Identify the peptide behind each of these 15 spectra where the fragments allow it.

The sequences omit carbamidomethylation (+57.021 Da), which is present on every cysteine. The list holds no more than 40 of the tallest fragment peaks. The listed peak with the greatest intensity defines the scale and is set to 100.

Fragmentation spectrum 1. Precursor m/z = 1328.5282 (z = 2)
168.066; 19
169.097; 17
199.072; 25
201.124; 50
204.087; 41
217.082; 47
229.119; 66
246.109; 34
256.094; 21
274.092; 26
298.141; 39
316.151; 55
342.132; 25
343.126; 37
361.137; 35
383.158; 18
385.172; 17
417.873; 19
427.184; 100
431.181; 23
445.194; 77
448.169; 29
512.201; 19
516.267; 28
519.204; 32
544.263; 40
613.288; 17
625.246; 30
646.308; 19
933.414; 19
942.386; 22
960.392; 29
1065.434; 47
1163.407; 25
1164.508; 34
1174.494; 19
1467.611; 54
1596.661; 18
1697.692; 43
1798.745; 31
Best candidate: DLSEVSETTESTDVKDSSEASDSAS[+79.9663]
Chance of being right: 45%
Lower-ranked matches: DLSEVSETTESTDVKDSSEASDS[+79.9663]AS [35%]; DLSEVSETTESTDVKDS[+79.9663]SEASDSAS [5%]; DLSEVSETTESTDVKDSSEAS[+79.9663]DSAS [5%]
The peaks do not settle the modification site.
Interpreted peaks (top candidate):
* 1163.407 = y11
* 229.119 = b2
* 316.151 = b3
* 445.194 = b4
* 544.263 = b5
* 246.109 = y3-98
* 361.137 = y4-98
* 448.169 = y5-98
* 519.204 = y6-98
* 1065.434 = y11-98
* 1164.508 = y12-98
* 1467.611 = y15-98
* 1596.661 = y16-98
* 1697.692 = y17-98
* 1798.745 = y18-98
* 298.141 = b3-18
* 427.184 = b4-18
* 613.288 = b6-18
* 201.124 = a2
* 516.267 = a5
* 199.072 = int SE-18
* 217.082 = int SE

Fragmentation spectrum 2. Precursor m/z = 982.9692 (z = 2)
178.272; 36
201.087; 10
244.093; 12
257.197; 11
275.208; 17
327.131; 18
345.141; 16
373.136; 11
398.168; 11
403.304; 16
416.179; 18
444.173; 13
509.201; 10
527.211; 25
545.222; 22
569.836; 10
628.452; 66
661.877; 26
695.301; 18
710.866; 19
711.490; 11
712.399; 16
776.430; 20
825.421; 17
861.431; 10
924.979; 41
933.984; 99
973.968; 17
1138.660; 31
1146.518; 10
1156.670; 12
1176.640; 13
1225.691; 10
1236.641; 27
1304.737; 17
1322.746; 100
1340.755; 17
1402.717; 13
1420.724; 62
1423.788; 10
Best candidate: AEDGATPSPSNET[+79.9663]PKKKK
Chance of being right: 90%
Lower-ranked matches: AEDGATPSPS[+79.9663]NETPKKKK [5%]
The peaks do not settle the modification site.
Interpreted peaks (top candidate):
* 275.208 = y2
* 403.304 = y3
* 628.452 = y5
* 1236.641 = y10
* 1420.724 = y12
* 710.866 = y12^2
* 825.421 = y15^2
* 201.087 = b2
* 373.136 = b4
* 444.173 = b5
* 545.222 = b6
* 257.197 = y2-18
* 711.490 = y6-98
* 1138.660 = y10-98
* 569.836 = y10-98^2
* 1225.691 = y11-98
* 1322.746 = y12-98
* 1402.717 = y12-18
* 661.877 = y12-98^2
* 1423.788 = y13-98
* 712.399 = y13-98^2
* 776.430 = y15-98^2
* 527.211 = b6-18
* 345.141 = a4
* 416.179 = a5
* 933.984 = precursor-98^2
* 973.968 = precursor-18^2
* 244.093 = int NE

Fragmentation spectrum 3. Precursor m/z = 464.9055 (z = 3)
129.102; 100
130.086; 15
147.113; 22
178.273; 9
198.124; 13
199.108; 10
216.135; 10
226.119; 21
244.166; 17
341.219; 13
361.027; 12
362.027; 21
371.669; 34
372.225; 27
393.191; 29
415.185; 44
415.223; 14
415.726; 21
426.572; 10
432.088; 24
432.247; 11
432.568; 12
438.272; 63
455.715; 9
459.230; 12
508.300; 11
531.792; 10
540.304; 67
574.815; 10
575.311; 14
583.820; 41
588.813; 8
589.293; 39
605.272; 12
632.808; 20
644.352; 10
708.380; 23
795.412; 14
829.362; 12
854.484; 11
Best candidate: KSPQVTRGS[+79.9663]PQK
Chance of being right: 85%
Lower-ranked matches: KSPQVT[+79.9663]RGSPQK [10%]
The peaks do not settle the modification site.
Interpreted peaks (top candidate):
* 147.113 = y1
* 372.225 = y3
* 589.293 = y10^2
* 393.191 = y10^3
* 632.808 = y11^2
* 216.135 = b2
* 854.484 = b8
* 129.102 = y1-18
* 130.086 = y1-17
* 583.820 = y11-98^2
* 198.124 = b2-18
* 199.108 = b2-17
* 574.815 = b11-98^2
* 432.247 = precursor-98^3
* 459.230 = precursor-17^3
* 575.311 = b11-98^2 isotope

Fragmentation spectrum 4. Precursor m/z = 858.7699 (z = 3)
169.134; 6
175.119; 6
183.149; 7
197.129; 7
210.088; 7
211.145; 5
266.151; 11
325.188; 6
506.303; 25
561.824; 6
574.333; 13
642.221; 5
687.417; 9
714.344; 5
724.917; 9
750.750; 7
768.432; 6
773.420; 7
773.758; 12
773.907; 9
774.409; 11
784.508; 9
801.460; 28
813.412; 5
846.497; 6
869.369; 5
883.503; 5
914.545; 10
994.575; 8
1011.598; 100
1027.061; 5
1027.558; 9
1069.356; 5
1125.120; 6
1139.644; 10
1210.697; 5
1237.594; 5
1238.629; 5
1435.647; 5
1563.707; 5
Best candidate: no peptide assigned

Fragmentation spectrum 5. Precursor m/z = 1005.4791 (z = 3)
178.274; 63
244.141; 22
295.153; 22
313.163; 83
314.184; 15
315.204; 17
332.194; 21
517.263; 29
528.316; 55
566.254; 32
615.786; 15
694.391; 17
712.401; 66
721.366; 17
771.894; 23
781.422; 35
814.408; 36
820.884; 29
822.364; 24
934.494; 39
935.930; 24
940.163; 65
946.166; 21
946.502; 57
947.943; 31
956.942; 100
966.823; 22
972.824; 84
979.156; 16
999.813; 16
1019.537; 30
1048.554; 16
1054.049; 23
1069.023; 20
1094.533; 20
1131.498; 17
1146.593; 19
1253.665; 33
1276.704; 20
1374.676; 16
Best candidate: no reliable match

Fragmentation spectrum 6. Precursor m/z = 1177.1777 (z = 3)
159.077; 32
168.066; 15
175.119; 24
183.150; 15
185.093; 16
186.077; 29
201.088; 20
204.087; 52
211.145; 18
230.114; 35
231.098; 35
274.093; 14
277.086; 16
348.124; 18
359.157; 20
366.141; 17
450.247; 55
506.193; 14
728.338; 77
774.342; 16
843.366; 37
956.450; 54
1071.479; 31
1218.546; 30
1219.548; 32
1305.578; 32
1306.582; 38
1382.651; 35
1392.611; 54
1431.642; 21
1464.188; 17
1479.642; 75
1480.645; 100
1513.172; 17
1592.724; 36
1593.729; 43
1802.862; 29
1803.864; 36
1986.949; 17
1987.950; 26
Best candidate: SAAEM[+15.9949]YGSVTEHPS[+79.9663]PSPLLSSSFDLDYDFQR
Chance of being right: 55%
Lower-ranked matches: SAAEM[+15.9949]YGSVTEHPSPS[+79.9663]PLLSSSFDLDYDFQR [20%]; SAAEM[+15.9949]YGS[+79.9663]VTEHPSPSPLLSSSFDLDYDFQR [15%]; SAAEM[+15.9949]YGSVT[+79.9663]EHPSPSPLLSSSFDLDYDFQR [5%]
The peaks do not settle the modification site.
Interpreted peaks (top candidate):
* 175.119 = y1
* 450.247 = y3
* 728.338 = y5
* 843.366 = y6
* 956.450 = y7
* 1071.479 = y8
* 1218.546 = y9
* 1305.578 = y10
* 1392.611 = y11
* 1479.642 = y12
* 1592.724 = y13
* 1802.862 = y15
* 1986.949 = y17
* 159.077 = b2
* 230.114 = b3
* 359.157 = b4
* 506.193 = b5
* 183.150 = int PL-28
* 185.093 = int PS
* 201.088 = int AE
* 211.145 = int PL
* 231.098 = int TE
* 277.086 = int EM[+15.9949]
* 348.124 = int AEM[+15.9949]
* 1219.548 = y9 isotope
* 1306.582 = y10 isotope
* 1480.645 = y12 isotope
* 1593.729 = y13 isotope
* 1803.864 = y15 isotope
* 1987.950 = y17 isotope

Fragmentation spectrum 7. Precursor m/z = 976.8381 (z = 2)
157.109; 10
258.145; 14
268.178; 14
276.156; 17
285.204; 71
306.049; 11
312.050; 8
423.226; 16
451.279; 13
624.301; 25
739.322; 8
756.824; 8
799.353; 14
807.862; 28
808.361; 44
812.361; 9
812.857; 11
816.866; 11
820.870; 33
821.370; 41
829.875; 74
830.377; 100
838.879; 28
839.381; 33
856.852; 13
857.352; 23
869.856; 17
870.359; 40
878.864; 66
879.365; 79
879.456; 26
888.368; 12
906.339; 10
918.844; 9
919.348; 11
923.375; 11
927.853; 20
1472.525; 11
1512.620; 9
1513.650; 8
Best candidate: RKPS[+79.9663]TS[+79.9663]DDS[+79.9663]DSNFEK
Chance of being right: 55%
Lower-ranked matches: RKPS[+79.9663]T[+79.9663]SDDS[+79.9663]DSNFEK [25%]; RKPST[+79.9663]S[+79.9663]DDS[+79.9663]DSNFEK [15%]
The peaks do not settle the modification site.
Interpreted peaks (top candidate):
* 276.156 = y2
* 423.226 = y3
* 624.301 = y5
* 739.322 = y6
* 285.204 = b2
* 258.145 = y2-18
* 923.375 = y8-98
* 268.178 = b2-17
* 451.279 = b4-98
* 927.853 = precursor-98^2

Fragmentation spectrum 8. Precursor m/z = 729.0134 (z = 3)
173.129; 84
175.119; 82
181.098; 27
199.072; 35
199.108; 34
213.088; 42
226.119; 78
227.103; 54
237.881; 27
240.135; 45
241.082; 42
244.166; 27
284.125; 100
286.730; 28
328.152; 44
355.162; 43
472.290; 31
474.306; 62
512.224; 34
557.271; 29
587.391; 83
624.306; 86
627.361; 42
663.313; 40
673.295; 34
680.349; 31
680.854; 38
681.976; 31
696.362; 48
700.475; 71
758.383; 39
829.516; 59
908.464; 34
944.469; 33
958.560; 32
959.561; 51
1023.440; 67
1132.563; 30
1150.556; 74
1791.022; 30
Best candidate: none found

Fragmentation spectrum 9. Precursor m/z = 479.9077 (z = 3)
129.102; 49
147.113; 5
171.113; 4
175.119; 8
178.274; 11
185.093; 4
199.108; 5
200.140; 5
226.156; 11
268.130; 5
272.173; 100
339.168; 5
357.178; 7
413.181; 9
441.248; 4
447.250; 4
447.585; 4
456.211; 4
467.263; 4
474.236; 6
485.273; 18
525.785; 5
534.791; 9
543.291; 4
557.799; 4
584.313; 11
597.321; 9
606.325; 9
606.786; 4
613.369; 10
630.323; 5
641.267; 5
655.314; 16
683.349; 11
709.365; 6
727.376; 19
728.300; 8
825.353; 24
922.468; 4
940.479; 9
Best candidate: KPTSAKPSSTT[+79.9663]PR
Chance of being right: 80%
Lower-ranked matches: KPTSAKPSS[+79.9663]TTPR [10%]; KPTSAKPSST[+79.9663]TPR [5%]
The peaks do not settle the modification site.
Interpreted peaks (top candidate):
* 175.119 = y1
* 272.173 = y2
* 641.267 = y5
* 728.300 = y6
* 825.353 = y7
* 413.181 = y7^2
* 606.786 = y11^2
* 655.314 = y12^2
* 226.156 = b2
* 485.273 = b5
* 613.369 = b6
* 543.291 = y5-98
* 630.323 = y6-98
* 727.376 = y7-98
* 557.799 = y11-98^2
* 606.325 = y12-98^2
* 199.108 = b4-17^2
* 467.263 = b5-18
* 534.791 = b11-98^2
* 447.250 = precursor-98^3
* 474.236 = precursor-17^3
* 185.093 = int PS
* 200.140 = int AK
* 357.178 = int PTSA
* 447.585 = precursor-98^3 isotope

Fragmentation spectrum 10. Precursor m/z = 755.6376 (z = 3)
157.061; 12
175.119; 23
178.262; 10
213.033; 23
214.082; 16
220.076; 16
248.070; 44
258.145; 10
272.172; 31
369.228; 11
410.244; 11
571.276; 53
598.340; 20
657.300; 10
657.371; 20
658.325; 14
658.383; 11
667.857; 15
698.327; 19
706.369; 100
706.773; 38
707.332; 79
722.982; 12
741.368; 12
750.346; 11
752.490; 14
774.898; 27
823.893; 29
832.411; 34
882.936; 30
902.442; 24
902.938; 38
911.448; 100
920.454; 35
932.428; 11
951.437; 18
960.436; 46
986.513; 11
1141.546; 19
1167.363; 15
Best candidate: unassigned

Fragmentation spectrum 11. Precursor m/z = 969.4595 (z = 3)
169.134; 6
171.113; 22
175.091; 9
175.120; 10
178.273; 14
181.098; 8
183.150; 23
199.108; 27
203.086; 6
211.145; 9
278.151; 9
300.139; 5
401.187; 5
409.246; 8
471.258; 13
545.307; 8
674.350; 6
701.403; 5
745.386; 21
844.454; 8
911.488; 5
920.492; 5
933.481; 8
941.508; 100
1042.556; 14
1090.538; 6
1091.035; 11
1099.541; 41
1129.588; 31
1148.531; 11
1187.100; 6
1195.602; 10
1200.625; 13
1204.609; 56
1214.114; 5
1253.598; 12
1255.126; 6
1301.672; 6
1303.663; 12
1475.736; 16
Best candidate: MAPTPIPTRS[+79.9663]PSDSSTASTPVAEQIER
Chance of being right: 70%
Lower-ranked matches: MAPTPIPTRSPS[+79.9663]DSSTASTPVAEQIER [15%]; MAPTPIPT[+79.9663]RSPSDSSTASTPVAEQIER [10%]
The peaks do not settle the modification site.
Interpreted peaks (top candidate):
* 175.120 = y1
* 545.307 = y4
* 674.350 = y5
* 745.386 = y6
* 844.454 = y7
* 941.508 = y8
* 471.258 = y8^2
* 1042.556 = y9
* 1129.588 = y10
* 1200.625 = y11
* 1301.672 = y12
* 1475.736 = y14
* 1148.531 = y21^2
* 1253.598 = y23^2
* 203.086 = b2
* 300.139 = b3
* 401.187 = b4
* 1099.541 = y21-98^2
* 1204.609 = y23-98^2
* 1255.126 = y24-98^2
* 1303.663 = y25-98^2
* 175.091 = a2
* 171.113 = int VA
* 181.098 = int PT-18
* 183.150 = int PI-28
* 199.108 = int PT
* 211.145 = int PI
* 409.246 = int PTPI

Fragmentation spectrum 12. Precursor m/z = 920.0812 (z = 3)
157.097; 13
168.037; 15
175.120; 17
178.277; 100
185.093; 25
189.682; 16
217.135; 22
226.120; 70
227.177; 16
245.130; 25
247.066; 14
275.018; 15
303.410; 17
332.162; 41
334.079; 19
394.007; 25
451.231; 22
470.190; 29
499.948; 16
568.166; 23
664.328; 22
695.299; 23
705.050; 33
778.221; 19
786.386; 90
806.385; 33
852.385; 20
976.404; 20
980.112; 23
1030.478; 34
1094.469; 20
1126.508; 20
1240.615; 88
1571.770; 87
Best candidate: unknown

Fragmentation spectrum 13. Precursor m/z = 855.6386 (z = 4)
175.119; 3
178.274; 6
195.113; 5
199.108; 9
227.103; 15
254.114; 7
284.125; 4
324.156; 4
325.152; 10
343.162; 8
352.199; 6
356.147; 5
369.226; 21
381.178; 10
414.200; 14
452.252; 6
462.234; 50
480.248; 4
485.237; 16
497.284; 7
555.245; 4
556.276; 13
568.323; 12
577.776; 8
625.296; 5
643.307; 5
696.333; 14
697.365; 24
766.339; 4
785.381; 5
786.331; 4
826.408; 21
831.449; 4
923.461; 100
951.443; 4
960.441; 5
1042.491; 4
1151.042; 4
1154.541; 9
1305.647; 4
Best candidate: unidentified

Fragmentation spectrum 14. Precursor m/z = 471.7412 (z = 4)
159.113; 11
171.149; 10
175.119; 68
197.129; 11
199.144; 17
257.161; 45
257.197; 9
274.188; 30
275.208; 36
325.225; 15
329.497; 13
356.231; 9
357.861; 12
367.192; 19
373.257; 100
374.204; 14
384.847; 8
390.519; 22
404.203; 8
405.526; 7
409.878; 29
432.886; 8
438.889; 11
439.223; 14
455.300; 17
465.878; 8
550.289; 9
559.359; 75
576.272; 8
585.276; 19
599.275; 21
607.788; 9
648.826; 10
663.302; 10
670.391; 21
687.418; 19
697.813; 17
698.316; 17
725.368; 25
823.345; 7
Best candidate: unassigned

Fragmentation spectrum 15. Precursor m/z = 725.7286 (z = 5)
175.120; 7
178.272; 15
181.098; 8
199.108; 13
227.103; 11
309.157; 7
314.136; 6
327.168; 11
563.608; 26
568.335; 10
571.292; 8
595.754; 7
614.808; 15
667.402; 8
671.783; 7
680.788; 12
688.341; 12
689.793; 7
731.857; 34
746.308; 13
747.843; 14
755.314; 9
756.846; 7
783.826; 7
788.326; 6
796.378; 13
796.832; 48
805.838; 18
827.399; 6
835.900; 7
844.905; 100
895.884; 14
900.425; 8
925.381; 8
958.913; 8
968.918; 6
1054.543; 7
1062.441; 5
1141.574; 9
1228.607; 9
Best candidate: RTNS[+79.9663]DSALHQSTMTPTQPESFSSGSQDVHQKR
Chance of being right: 40%
Lower-ranked matches: RTNSDS[+79.9663]ALHQSTMTPTQPESFSSGSQDVHQKR [35%]; RT[+79.9663]NSDSALHQSTMTPTQPESFSSGSQDVHQKR [20%]
The peaks do not settle the modification site.
Interpreted peaks (top candidate):
* 175.120 = y1
* 568.335 = y4
* 667.402 = y5
* 1054.543 = y9
* 1141.574 = y10
* 571.292 = y10^2
* 1228.607 = y11
* 614.808 = y11^2
* 688.341 = y12^2
* 731.857 = y13^2
* 796.378 = y14^2
* 844.905 = y15^2
* 563.608 = y15^3
* 925.381 = b8
* 1062.441 = b9
* 595.754 = b10^2
* 689.793 = b12^2
* 755.314 = b13^2
* 805.838 = b14^2
* 968.918 = b17^2
* 835.900 = y15-18^2
* 900.425 = y16-17^2
* 827.399 = b8-98
* 680.788 = b12-18^2
* 746.308 = b13-18^2
* 756.846 = b14-98^2
* 796.832 = b14-18^2
* 895.884 = b16-18^2
* 181.098 = int TP-18
* 199.108 = int TP
* 227.103 = int PE
* 309.157 = int PTQ-18
* 314.136 = int PES
* 327.168 = int PTQ

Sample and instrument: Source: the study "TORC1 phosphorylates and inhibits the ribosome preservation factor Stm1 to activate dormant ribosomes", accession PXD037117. Species listed for the study: Saccharomyces cerevisiae and Homo sapiens. Instrument for these spectra: Orbitrap Fusion Lumos.